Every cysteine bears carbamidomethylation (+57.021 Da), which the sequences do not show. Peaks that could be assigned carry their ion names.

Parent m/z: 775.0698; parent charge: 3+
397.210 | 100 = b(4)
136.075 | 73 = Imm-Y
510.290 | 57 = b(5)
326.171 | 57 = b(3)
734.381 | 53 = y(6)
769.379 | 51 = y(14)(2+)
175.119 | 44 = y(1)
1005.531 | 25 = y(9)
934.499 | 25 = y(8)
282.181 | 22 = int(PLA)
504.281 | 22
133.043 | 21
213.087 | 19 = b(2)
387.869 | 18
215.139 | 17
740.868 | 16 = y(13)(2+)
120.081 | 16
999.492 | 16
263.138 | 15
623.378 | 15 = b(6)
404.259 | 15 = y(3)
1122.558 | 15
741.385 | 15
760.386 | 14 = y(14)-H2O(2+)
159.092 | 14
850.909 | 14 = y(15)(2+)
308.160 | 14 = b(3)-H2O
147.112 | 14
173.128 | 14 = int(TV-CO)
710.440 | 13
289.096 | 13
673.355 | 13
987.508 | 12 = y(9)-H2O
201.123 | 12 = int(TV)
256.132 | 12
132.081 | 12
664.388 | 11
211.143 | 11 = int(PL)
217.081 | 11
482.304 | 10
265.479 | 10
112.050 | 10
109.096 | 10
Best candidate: DPLALLYGPTNYATVSQDKTR, very strong
PTMs: none
Monoisotopic mass: 2322.1856 Da
Error: +0.9 ppm
Bond coverage: 12 of 20
From protein: Glycosyl hydrolase family 13 catalytic domain-containing protein (TRIADDRAFT_51166, B3SCR2)
Neutral mass: 2322.188 Da
Residues the ladder does not order: D1-P2, P9-Y12, T14-V15, S16-D18, K19-T20

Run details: The analysed material came from Trichoplax sp. H2. Experimental condition: material: whole animals. The peptides result from digestion with trypsin. Peptides were fragmented with HCD and the spectra were recorded on Q Exactive.